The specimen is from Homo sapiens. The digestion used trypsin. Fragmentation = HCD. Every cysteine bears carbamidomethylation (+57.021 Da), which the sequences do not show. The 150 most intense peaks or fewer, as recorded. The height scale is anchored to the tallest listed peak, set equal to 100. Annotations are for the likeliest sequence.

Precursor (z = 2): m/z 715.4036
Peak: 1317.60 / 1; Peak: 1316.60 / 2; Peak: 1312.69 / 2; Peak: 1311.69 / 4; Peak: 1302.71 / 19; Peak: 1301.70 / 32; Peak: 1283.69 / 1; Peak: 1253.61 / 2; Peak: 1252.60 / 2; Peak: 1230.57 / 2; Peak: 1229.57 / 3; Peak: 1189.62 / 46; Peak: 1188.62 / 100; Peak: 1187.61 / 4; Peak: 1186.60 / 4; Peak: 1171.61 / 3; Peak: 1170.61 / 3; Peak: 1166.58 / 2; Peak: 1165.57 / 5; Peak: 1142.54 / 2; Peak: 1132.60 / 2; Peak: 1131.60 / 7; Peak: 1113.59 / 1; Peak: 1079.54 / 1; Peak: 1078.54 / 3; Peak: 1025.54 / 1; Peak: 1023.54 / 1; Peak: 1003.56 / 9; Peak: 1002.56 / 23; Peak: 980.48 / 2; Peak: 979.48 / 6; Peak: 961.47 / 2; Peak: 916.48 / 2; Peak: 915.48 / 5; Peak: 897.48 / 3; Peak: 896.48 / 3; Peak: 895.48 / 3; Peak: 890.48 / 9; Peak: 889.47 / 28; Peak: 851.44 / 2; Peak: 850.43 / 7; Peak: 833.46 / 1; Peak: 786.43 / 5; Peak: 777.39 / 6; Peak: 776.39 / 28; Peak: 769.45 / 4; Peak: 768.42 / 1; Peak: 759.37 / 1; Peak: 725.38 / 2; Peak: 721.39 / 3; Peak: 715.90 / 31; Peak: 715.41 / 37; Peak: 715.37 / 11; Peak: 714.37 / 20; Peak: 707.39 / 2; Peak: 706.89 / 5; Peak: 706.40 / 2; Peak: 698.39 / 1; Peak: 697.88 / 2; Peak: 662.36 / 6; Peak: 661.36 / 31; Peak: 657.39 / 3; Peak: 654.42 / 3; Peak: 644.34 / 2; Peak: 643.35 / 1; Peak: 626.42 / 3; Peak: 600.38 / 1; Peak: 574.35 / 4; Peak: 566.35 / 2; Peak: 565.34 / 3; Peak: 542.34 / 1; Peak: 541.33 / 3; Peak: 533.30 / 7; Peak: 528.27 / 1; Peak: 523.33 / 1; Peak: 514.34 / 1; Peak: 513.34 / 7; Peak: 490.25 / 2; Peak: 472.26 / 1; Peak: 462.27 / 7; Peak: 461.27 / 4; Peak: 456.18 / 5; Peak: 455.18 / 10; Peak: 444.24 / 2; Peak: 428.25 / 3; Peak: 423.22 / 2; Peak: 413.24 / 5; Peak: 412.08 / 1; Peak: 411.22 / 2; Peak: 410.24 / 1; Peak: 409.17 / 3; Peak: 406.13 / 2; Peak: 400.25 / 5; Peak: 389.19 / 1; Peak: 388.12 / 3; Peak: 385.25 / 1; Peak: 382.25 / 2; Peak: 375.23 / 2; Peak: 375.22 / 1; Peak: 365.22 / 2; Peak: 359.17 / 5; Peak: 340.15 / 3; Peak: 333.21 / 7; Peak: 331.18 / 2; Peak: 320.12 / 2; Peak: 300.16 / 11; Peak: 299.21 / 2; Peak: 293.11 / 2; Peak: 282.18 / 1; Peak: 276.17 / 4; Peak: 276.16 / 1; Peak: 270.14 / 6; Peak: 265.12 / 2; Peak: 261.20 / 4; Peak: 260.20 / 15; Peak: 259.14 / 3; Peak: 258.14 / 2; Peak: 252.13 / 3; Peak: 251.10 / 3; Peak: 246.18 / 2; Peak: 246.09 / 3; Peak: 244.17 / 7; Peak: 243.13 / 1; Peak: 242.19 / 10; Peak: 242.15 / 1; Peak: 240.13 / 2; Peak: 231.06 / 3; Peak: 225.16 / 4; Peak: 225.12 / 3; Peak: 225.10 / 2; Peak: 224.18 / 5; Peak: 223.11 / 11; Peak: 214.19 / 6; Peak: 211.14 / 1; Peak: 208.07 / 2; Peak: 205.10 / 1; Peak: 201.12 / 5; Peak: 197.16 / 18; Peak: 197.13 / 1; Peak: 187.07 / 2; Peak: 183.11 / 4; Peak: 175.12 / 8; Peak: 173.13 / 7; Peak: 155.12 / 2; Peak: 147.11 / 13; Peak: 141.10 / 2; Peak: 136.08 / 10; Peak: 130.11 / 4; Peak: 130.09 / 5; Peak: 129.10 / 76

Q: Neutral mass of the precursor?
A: Computed: 1428.793 Da. Method: (m/z − 1.00728) × 2.

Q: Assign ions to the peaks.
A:
y11: 1188.62
y11 13C: 1189.62
y12: 1301.70
y6: 661.36
y8: 889.47
y7: 776.39
y9: 1002.56
y12 13C: 1302.71
IGE internal: 300.16
b2: 242.19
y8 13C: 890.48
y9 13C: 1003.56
y1: 175.12
a5: 513.34
y5: 533.30
y10: 1131.60
VT-CO internal: 173.13
y4: 462.27
y7 13C: 777.39
y6 13C: 662.36
a2: 214.19
VT internal: 201.12
b2-H2O: 224.18
IGEL internal: 413.24
a4: 400.25
precursor-NH3^2: 706.89
b2-NH3: 225.16
b7: 769.45
VT-H2O internal: 183.11
y2: 276.17
b4: 428.25
b6: 654.42
y11-H2O 13C: 1171.61
y2-NH3: 259.14
y11-H2O: 1170.61
a6: 626.42
b5: 541.33
EL-H2O internal: 225.12
ASV internal: 258.14
y10 13C: 1132.60
b3: 299.21
y6-NH3: 644.34
precursor-H2O^2: 706.40
GE internal: 187.07
ASV-H2O internal: 240.13
b4-NH3: 411.22
precursor-NH3^2 13C: 707.39
y3: 375.23
EL internal: 243.13
y12-H2O: 1283.69
b5-H2O: 523.33
b4-H2O: 410.24
b5 13C: 542.34
b3-NH3: 282.18
y7-NH3: 759.37
a5 13C: 514.34
y6-H2O: 643.35
y10-H2O: 1113.59

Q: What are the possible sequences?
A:
* KIGELLDQASVTR 0.99

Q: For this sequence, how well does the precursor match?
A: The calculated m/z equals 715.4041; accordingly, the error equals -0.7 ppm.